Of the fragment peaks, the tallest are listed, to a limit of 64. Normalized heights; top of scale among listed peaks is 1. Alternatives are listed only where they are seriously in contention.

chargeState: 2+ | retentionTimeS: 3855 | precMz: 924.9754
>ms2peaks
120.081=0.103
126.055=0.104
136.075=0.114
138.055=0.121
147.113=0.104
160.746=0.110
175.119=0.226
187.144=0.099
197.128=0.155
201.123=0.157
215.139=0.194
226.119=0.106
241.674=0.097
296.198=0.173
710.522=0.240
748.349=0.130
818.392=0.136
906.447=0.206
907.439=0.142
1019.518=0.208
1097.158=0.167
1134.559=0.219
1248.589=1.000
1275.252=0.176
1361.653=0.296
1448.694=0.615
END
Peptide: ITVSSINDINNFNLER - probable
Modifications: none
Chemical formula: C79H129N23O28
Theoretical neutral mass: 1847.9377 Da
Precursor mass error: -0.8 ppm
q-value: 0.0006
Measured neutral mass: 1847.936 Da
Ion assignments: 175.119 = y1, 906.447 = y7, 1019.518 = y8, 1134.559 = y9, 1248.589 = y10, 1448.694 = y12, 215.139 = b2, 197.128 = b2-H2O, 296.198 = b3-H2O, 187.144 = a2, 201.123 = internal TV, 120.081 = immonium F

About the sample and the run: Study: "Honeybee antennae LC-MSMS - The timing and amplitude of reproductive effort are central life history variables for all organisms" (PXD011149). Organism of origin: Apis mellifera. Proteins were cut into peptides with trypsin. Run on Q Exactive.